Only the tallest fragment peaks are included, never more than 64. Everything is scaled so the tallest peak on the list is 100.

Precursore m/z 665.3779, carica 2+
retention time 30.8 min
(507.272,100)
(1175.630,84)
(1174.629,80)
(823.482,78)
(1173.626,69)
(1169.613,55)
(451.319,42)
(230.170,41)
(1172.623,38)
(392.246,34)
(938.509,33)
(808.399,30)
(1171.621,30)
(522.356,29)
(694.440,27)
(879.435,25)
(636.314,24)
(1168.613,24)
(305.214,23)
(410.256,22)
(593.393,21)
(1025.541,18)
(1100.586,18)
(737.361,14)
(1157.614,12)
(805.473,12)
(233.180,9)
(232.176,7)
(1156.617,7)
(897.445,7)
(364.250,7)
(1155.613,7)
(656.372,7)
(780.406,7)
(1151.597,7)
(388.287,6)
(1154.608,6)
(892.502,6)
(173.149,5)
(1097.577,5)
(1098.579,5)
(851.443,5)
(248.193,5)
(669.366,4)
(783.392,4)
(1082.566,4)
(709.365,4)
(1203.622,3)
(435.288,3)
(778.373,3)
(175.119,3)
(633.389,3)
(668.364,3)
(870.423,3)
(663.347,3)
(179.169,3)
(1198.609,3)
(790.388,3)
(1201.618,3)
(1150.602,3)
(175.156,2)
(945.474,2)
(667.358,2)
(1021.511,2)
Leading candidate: (tmtpro)-SDETAAK(tmtpro) - 0.99
Calculated monoisotopic mass: 1328.7433 Da; Backbone bonds with an ion: 6 of 6; Species: Homo sapiens; Neutral mass: 1328.741 Da
Fragment assignments: whole tag (305.214), a1 (364.250), b1 (392.246), y1 (451.319), b2 (507.272), y2 (522.356), y3 (593.393), b3 (636.314), precursor-H2O²⁺ (656.372), y4 (694.440), a4 (709.365), b4 (737.361), a5 (780.406), b5-H2O (790.388), y5-H2O (805.473), b5 (808.399), y5 (823.482), a6 (851.443), b6 (879.435), y6 (938.509)

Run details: This sample is of Homo sapiens origin. The sample was digested using trypsin. Note that the data were acquired on Orbitrap Exploris 480 with HCD fragmentation.